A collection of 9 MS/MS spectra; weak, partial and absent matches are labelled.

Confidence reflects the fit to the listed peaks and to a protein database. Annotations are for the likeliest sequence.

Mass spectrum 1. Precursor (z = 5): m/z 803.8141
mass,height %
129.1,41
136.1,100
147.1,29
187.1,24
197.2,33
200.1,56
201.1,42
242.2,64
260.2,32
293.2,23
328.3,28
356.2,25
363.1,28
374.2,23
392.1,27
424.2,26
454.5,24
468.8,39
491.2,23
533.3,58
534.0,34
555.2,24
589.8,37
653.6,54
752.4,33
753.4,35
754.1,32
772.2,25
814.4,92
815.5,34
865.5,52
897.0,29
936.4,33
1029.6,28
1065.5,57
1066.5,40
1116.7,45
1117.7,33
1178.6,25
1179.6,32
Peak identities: no assignments
First choice: no reliable match

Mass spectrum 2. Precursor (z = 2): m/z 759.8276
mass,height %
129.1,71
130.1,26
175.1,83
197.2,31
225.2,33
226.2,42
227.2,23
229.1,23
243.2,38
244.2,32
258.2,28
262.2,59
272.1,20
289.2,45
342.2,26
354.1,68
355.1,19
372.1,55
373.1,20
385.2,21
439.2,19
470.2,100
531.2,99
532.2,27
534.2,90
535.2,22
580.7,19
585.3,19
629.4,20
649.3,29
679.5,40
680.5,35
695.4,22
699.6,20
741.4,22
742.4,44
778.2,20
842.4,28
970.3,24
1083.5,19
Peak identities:
  175.1 y1 +R
  534.2 y4 +PM[+15.9949]D
  649.3 y5 +D
  778.2 y6 +E
  695.4 y11²⁺
  372.1 b3 +ENQ
  741.4 b6 +LQQ
  272.1 y2-H2O
  629.4 y10-H2O²⁺
  226.2 b2-H2O
  354.1 b3-H2O
  585.3 a5
  842.4 a7
  535.2 y4+i
First choice: ENQLQQEDPM[+15.9949]DR
P(correct): 99%
Other possibilities: none

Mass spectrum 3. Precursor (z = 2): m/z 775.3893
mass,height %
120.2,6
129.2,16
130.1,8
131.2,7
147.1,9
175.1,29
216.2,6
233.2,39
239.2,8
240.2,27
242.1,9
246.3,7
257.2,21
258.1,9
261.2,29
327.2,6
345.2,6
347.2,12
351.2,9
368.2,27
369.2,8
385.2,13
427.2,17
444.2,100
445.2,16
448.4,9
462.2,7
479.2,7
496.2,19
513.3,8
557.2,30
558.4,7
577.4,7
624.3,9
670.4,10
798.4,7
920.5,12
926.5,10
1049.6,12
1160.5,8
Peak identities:
  175.1 y1 +R
  347.2 y3 +GD
  444.2 y4 +P
  557.2 y5 +L
  670.4 y6 +I
  798.4 y7 +Q
  926.5 y8 +Q
  240.2 b2 +[-17.0265]-QQ
  368.2 b3 +Q
  496.2 b4 +Q
  624.3 b5 +Q
  427.2 y4-NH3
  351.2 b3-NH3
  479.2 b4-NH3
  369.2 b3+i
  445.2 y4+i
  558.4 y5+i
First choice: [-17.0265]-QQQQQQQILPGDR
P(correct): 99%
Other possibilities: none

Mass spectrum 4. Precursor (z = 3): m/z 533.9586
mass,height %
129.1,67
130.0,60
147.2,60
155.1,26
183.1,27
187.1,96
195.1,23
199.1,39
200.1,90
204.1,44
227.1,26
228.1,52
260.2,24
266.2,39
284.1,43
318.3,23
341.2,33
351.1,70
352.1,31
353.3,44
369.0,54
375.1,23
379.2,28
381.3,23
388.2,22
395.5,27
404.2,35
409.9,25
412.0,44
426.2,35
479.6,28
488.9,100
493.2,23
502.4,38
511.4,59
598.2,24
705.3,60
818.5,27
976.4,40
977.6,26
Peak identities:
  147.2 y1 +K
  204.1 y2 +G
  341.2 y3 +H
  412.0 y4 +A
  511.4 y5 +V
  705.3 y7 +GH
  353.3 y7²⁺
  818.5 y8 +I
  409.9 y8²⁺
  976.4 y10 +GT
  488.9 y10²⁺
  183.1 b2 +[-17.0265]-QA
  284.1 b3 +T
  129.1 y1-H2O
  379.2 b4-H2O
  155.1 a2
  493.2 b5-H2O or y5-H2O
  977.6 y10+i
First choice: [-17.0265]-QATINIGTIGHVAHGK
P(correct): 99%
Other possibilities: none

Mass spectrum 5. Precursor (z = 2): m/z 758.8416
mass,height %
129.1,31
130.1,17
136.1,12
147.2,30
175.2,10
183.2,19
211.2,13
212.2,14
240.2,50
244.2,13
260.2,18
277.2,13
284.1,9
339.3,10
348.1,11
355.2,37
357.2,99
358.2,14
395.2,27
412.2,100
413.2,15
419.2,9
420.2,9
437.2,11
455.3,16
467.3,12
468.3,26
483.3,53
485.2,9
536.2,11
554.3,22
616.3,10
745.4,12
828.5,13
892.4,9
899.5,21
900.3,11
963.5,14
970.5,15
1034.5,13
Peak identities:
  147.2 y1 +K
  260.2 y2 +L
  357.2 y3 +P
  485.2 y4 +Q
  616.3 y5 +M
  745.4 y6 +E
  892.4 y7 +M[+15.9949]
  963.5 y8 +A
  1034.5 y9 +A
  240.2 b2 +[-17.0265]-QQ
  355.2 b3 +D
  412.2 b4 +G
  483.3 b5 +A
  554.3 b6 +A
  129.1 y1-H2O
  339.3 y3-H2O
  467.3 y4-H2O
  468.3 y4-NH3
  395.2 b4-NH3
  536.2 b6-H2O
  212.2 a2
  455.3 a5
  358.2 y3+i
  413.2 b4+i
First choice: [-17.0265]-QQDGAAAM[+15.9949]EMQPLK
P(correct): 98%
Other possibilities: none

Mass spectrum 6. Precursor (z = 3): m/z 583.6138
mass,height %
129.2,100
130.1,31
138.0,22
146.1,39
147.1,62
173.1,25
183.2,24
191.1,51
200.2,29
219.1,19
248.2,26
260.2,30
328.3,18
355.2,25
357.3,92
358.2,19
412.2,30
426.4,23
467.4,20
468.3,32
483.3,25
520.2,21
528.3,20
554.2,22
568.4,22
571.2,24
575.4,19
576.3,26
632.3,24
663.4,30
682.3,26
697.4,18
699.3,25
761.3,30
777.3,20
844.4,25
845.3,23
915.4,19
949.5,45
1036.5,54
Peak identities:
  147.1 y1 +K
  260.2 y2 +L
  357.3 y3 +P
  632.3 y5 +M[+15.9949]Q
  761.3 y6 +E
  200.2 b2 +AK
  328.3 b3 +Q
  571.2 b5 +QD
  699.3 b7 +GA
  129.2 y1-H2O
  467.4 y4-H2O
  468.3 y4-NH3
  682.3 b7-NH3
  412.2 b9-H2O²⁺
  358.2 y3+i
First choice: AKQQDGAAAM[+15.9949]EM[+15.9949]QPLK
P(correct): 99%
Other possibilities: none

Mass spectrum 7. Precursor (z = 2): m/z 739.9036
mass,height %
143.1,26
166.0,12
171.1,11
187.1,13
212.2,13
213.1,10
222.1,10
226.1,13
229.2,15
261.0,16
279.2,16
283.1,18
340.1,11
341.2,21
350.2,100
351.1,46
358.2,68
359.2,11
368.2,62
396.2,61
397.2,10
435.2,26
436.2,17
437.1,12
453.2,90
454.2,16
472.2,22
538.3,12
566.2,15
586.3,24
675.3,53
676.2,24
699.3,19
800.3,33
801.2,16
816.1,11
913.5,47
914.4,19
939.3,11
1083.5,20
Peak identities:
  261.0 y2 +NK
  358.2 y3 +P
  472.2 y4 +N
  586.3 y5 +N
  699.3 y6 +L
  800.3 y7 +T
  913.5 y8 +L
  1083.5 y10 +GI
  226.1 b2 +[-17.0265]-QN
  283.1 b3 +G
  396.2 b4 +I
  453.2 b5 +G
  566.2 b6 +I
  340.1 y3-H2O
  341.2 y3-NH3
  675.3 y13-H2O²⁺
  435.2 b5-H2O
  368.2 a4
  538.3 a6
  359.2 y3+i
  397.2 b4+i
  801.2 y7+i
  914.4 y8+i
First choice: [-17.0265]-QNGIGILTLNNPNK
P(correct): 99%
Other possibilities: none

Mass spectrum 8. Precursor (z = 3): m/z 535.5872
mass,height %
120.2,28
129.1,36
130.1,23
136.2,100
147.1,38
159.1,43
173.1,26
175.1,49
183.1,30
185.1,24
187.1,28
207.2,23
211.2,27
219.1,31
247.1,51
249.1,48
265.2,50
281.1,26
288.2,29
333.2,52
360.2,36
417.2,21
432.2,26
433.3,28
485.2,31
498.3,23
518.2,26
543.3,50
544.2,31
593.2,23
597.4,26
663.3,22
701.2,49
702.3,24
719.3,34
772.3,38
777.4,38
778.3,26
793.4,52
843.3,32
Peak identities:
  175.1 y1 +R
  485.2 y3 +FY
  701.2 y5 +SE
  772.3 y6 +A
  843.3 y7 +A
  247.1 b2 +M[+15.9949]V
  360.2 b3 +I
  417.2 b4 +G
  663.3 b6 +MD
  219.1 a2
  136.2 imm. Y
  702.3 y5+i
First choice: M[+15.9949]VIGMDVAASEFYR
P(correct): 98%
Other possibilities: none

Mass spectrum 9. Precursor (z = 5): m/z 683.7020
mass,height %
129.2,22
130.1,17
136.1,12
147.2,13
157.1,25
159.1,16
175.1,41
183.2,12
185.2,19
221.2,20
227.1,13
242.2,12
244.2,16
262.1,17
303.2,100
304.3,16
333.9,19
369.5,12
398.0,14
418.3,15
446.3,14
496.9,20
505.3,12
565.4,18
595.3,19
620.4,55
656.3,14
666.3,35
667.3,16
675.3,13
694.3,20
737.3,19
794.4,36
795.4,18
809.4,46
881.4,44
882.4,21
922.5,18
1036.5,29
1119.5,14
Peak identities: no assignments
First choice: unknown

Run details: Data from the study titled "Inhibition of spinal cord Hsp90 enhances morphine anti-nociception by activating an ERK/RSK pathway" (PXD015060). The sample was taken from Mus musculus. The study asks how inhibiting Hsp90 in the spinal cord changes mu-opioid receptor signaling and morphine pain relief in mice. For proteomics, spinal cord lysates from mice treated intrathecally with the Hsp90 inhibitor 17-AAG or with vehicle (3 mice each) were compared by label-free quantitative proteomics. Tandem mass spectra were obtained on Orbitrap Fusion Lumos. The fragment scans are low resolution (about ±0.5 m/z).